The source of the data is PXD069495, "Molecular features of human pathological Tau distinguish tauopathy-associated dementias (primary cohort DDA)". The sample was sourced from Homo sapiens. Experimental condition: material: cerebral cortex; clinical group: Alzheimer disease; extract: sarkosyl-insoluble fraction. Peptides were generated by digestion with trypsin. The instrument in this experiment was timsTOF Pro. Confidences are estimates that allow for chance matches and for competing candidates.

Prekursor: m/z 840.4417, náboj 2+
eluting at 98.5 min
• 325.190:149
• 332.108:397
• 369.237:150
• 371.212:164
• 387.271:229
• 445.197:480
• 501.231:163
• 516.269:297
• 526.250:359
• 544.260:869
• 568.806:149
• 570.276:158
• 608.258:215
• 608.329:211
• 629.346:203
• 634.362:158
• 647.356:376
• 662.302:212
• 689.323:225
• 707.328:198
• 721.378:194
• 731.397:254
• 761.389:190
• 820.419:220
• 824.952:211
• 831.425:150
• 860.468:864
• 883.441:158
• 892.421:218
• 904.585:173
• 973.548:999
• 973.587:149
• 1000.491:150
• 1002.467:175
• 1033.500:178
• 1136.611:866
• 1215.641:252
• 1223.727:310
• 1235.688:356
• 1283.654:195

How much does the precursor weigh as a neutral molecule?
The calculation (m/z − 1.00728) × 2 returns 1678.869 Da.

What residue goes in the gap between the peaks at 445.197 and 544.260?
The spacing comes out at 99.063. That corresponds to valine (V), residue mass 99.068.

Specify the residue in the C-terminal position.
Arginine, R.

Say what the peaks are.
b3: 332.11
y3: 387.27
b4: 445.20
a5: 516.27
b5-H2O: 526.25
b5: 544.26
y9++: 568.81
y5-H2O: 629.35
y5: 647.36
b6-H2O: 689.32
b6: 707.33
b7: 820.42
precursor-H2O++: 831.43
y7: 860.47
y8: 973.55
b9: 1033.50
y9: 1136.61
y10: 1235.69

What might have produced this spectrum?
{"TDDLVYLNVMELVR": "99%"}

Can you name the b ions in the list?
b3, b4, b5, b6, b7 and b9.